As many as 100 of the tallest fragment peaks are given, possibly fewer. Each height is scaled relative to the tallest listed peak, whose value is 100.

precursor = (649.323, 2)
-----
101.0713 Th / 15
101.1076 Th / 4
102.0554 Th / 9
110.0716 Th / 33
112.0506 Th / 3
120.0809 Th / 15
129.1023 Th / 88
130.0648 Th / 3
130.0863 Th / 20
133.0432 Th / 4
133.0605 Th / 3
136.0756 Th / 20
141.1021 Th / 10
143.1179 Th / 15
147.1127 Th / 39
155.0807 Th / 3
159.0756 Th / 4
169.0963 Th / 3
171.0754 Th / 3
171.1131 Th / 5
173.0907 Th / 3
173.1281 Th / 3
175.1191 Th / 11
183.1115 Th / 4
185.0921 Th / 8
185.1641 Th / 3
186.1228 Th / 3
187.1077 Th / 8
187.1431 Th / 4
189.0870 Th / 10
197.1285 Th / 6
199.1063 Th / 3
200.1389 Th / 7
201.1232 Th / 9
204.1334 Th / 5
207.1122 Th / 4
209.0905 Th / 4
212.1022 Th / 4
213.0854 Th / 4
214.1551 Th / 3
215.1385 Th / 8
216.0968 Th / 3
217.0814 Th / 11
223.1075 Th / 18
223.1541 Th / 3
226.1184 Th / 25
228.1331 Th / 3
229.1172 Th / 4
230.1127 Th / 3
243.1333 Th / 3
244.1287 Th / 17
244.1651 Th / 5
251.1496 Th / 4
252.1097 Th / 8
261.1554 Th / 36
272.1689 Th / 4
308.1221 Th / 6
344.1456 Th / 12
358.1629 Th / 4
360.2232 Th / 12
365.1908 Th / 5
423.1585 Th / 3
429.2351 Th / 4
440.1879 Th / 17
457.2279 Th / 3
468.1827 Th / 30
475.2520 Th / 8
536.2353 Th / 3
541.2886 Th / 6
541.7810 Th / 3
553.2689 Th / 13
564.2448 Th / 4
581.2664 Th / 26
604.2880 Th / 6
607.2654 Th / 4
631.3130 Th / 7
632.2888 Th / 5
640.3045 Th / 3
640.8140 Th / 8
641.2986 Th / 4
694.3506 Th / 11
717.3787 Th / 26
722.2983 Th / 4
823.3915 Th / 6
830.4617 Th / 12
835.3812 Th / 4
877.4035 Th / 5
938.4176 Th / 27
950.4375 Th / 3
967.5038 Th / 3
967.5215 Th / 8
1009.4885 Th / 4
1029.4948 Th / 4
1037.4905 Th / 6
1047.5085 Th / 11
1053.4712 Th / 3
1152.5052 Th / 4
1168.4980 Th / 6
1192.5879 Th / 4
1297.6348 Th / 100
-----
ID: SENHILEDVNK (high)
Monoisotopic mass: 1296.6310 Da
Bond coverage: 9 of 10
Neutral mass: 1296.631 Da
Fragment ions:
y1 147.1127
y2 261.1554
y3 360.2232
y4 475.2520
y5 604.2880
y6 717.3787
y7 830.4617
y8 967.5215
y9^2+ 541.2886
b2 217.0814
b4 468.1827
b5 581.2664
b6 694.3506
b7 823.3915
b8 938.4176
b9 1037.4905
y1-18 129.1023
y1-17 130.0863
y2-17 244.1287
y10-18 1192.5879
b5-17 564.2448
a2 189.0870
a4 440.1879
a5 553.2689
a9 1009.4885
precursor-17^2+ 640.8140
precursor 1297.6348
internal EDV 344.1456
internal LED 358.1629
internal NHI 365.1908
internal LEDV 457.2279
K immonium 101.1076
E immonium 102.0554
H immonium 110.0716

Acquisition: Sample: Mus musculus. Conditions of this sample: strain: NOD; material: pancreatic islets. The digesting enzyme was trypsin. The data come from timsTOF. Fragment peaks have been charge-reduced to 1+ wherever their charge could be determined.